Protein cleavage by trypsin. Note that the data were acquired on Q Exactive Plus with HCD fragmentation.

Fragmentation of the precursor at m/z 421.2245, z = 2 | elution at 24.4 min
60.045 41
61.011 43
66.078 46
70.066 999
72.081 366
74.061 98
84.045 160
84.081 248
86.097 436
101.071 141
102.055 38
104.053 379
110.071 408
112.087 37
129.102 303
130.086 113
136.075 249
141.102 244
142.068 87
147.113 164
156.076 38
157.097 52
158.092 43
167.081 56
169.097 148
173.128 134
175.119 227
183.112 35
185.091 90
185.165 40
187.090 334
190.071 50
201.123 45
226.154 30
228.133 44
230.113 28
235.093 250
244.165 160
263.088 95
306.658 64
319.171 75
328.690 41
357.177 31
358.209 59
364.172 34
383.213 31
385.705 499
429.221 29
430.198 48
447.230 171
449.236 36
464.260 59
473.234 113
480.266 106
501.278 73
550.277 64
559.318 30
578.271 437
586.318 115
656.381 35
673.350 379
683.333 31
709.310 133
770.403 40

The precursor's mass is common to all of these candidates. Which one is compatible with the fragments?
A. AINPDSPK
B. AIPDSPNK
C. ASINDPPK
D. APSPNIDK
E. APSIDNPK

Candidate E. b and y ions matched in the spectrum: 4 for A, 4 for B, 4 for C, 6 for D and 9 for E.

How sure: 0.99
Peaks accounted for: imm S 60.045; imm P 70.066; imm K-NH3 84.081; imm L/I 86.097; y_1-H2O 129.102; y_1-NH3 130.086; a_2 141.102; y_1 147.113; b_2 169.097; y_2-H2O 226.154; a_3 228.133; y_2 244.165; y_3 358.209; y_7 2+ 385.705; y_4 473.234; y_5 586.318; y_6 673.350; y_7 770.403
Likely co-fragmented peptide: MMMQSGR, charge 2, m/z 420.68; its peaks: y_1 175.119; b_2 263.088; y_3 319.171; y_4 447.230; y_5 578.271; y_6 709.310